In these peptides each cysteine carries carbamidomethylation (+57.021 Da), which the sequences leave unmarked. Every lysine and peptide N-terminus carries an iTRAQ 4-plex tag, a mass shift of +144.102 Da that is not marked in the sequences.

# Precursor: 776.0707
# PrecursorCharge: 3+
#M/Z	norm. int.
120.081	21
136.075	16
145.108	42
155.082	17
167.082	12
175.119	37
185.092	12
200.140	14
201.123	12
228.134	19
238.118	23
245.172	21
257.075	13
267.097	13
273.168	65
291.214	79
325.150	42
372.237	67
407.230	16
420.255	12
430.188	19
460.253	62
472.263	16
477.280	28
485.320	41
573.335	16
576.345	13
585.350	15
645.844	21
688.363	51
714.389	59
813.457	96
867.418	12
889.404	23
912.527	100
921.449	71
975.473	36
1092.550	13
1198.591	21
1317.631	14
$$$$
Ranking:
- QVIPGLEQSLLDMCVGEK with a sodium ion in place of a proton (+21.982 Da) (unlocalised) [90%]
Species: Mus musculus | Observed mass: 2325.190 Da
Annotation:
145.108: tag ion
245.172: a1
273.168: b1
291.214: y1
372.237: b2
420.255: y2
460.253: y3-NH3
477.280: y3
485.320: b3
576.345: y4
867.418: y6
921.449: y15²⁺
1317.631: y10

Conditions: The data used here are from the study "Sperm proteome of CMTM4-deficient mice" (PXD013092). Taxon: Mus musculus. Peptides were generated by digestion with trypsin. Instrument of acquisition: Q Exactive.